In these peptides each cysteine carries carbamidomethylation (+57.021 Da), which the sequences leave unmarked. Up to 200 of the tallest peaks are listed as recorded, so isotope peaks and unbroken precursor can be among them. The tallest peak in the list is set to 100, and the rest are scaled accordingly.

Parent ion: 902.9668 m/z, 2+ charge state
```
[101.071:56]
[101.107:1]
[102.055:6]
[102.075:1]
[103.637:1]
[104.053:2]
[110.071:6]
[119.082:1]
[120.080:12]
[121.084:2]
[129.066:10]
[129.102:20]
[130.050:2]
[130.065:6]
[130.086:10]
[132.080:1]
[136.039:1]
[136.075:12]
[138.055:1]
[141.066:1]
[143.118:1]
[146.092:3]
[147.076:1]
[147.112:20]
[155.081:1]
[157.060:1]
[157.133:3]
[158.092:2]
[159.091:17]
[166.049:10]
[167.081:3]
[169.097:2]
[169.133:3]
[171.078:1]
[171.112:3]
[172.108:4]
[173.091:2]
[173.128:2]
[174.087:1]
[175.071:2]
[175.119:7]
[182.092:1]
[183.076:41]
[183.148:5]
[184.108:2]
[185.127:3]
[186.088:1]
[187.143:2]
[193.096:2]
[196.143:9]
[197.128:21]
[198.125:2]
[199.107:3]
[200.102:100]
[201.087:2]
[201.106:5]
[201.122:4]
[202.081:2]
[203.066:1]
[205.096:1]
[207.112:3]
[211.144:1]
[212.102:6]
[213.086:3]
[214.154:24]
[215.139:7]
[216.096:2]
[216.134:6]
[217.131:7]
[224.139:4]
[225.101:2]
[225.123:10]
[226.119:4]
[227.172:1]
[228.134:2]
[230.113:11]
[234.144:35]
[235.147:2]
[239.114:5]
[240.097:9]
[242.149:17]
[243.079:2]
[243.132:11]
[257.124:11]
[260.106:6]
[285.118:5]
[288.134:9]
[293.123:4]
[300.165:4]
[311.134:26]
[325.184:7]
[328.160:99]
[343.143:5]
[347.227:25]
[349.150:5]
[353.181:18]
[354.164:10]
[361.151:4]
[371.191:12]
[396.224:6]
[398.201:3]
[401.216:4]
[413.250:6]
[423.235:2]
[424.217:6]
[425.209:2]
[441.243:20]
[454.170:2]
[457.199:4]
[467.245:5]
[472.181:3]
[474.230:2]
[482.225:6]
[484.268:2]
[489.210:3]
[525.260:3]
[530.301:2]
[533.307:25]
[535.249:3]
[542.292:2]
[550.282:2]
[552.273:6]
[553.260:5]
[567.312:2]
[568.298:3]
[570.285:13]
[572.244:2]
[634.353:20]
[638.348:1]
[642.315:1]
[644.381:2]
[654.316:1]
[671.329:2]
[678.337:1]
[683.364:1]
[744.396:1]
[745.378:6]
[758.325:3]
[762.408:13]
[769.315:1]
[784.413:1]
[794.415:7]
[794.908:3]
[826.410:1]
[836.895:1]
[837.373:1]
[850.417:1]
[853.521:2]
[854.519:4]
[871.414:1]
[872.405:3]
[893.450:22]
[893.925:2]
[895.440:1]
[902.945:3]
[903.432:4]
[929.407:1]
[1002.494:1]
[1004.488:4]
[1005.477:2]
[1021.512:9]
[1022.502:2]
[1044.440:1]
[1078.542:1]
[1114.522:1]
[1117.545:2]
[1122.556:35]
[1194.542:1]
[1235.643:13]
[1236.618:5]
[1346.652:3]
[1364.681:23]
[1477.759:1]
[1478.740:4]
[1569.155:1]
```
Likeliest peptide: AQQIEITQMQTWLSK [firm]
Modified residues: none; Elemental formula: C79H129N21O25S; Calculated mass: 1803.9189 Da; Precursor mass error: +0.1 ppm; Residues whose order the peaks leave open: A1-Q2
Fragment matches: 147.112 (y1); 234.144 (y2); 347.227 (y3); 533.307 (y4); 634.353 (y5); 762.408 (y6); 893.450 (y7); 1021.512 (y8); 1122.556 (y9); 1235.643 (y10); 1364.681 (y11); 1477.759 (y12); 200.102 (b2); 328.160 (b3); 441.243 (b4); 570.285 (b5); 683.364 (b6); 784.413 (b7); 129.102 (y1-H2O); 130.086 (y1-NH3); 216.134 (y2-H2O); 744.396 (y6-H2O); 745.378 (y6-NH3); 1004.488 (y8-NH3); 794.415 (y13-H2O++); 182.092 (b2-H2O); 183.076 (b2-NH3); 311.134 (b3-NH3); 423.235 (b4-H2O); 424.217 (b4-NH3); 552.273 (b5-H2O); 553.260 (b5-NH3); 895.440 (b8-NH3); 172.108 (a2); 300.165 (a3); 413.250 (a4); 542.292 (a5); 173.128 (internal-LS-CO); 187.143 (internal-IT-CO); 197.128 (internal-IT-H2O); 201.122 (internal-LS); 212.102 (internal-TQ-H2O); 214.154 (internal-QI-CO); 215.139 (internal-IT); 225.123 (internal-IE-H2O); 230.113 (internal-TQ); 242.149 (internal-QI); 243.132 (internal-IE); 257.124 (internal-QQ); 260.106 (internal-QM); 288.134 (internal-TW); 343.143 (internal-TQM-H2O); 353.181 (internal-QIE-H2O); 361.151 (internal-TQM); 371.191 (internal-QIE); 401.216 (internal-TWL); 489.210 (internal-TQMQ); 101.071 (imm Q); 101.107 (imm K); 102.055 (imm E); 104.053 (imm M); 159.091 (imm W); 102.075 (imm Q M+1); 201.106 (b2 M+1); 235.147 (y2 M+1)

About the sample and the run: Peptides were produced with trypsin as the protease. The instrument was Q Exactive. The software merged each recognised isotope cluster into one peak at charge 1.